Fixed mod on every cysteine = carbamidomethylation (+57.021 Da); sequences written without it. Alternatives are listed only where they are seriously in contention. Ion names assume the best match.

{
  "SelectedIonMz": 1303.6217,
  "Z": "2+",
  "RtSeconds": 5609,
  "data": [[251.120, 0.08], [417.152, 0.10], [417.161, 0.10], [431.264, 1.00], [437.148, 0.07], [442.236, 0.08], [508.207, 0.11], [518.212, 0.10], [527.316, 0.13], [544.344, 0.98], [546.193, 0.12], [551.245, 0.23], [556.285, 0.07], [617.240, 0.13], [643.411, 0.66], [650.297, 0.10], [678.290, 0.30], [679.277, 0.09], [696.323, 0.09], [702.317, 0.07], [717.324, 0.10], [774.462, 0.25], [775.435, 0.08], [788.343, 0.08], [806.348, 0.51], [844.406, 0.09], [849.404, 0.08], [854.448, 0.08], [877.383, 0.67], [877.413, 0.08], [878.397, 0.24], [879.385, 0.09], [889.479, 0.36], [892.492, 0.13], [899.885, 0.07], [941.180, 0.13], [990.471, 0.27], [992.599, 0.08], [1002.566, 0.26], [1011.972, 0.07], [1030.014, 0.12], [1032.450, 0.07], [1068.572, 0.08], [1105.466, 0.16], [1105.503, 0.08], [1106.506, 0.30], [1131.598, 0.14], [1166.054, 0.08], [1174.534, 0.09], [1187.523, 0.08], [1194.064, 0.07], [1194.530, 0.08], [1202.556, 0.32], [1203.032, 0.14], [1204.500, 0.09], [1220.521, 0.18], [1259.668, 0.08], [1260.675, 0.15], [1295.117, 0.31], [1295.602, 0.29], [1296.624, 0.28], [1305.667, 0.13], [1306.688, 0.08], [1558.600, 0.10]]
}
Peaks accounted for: 431.264 y4, 544.344 y5 +I, 643.411 y6 +V, 774.462 y7 +M, 889.479 y8 +D, 1002.566 y9 +I, 1131.598 y10 +E, 1259.668 y11 +Q, 678.290 b5, 806.348 b6 +Q, 877.383 b7 +A, 990.471 b8 +L, 527.316 y5-NH3, 788.343 b6-H2O, 650.297 a5, 1295.117 p-NH3++, 417.152 internal CQQ, 437.148 internal FEC, 546.193 internal ECQQ
Suggested sequence: LFECQQALNDGAQEIDMVINIGK
ID confidence: fairly confident
Other candidates: none
Mods: only the fixed ones
Monoisotopic mass: 2605.2516 Da
Mass error: -8.7 ppm
Explained intensity: 54%
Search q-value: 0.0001
Protein match: deoxyribose-phosphate aldolase (BJG266_LOCUS12616, A0A818XPU5)
Precursor neutral mass: 2605.229 Da
Residues whose order the peaks leave open: L1-Q5, N9-A12, N20-K23

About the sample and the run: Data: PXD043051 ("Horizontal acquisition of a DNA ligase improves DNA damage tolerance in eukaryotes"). The biological source of the sample is Adineta vaga. Sample details: material: whole animal soluble protein extract. The digesting enzyme was trypsin. Instrument = timsTOF Pro.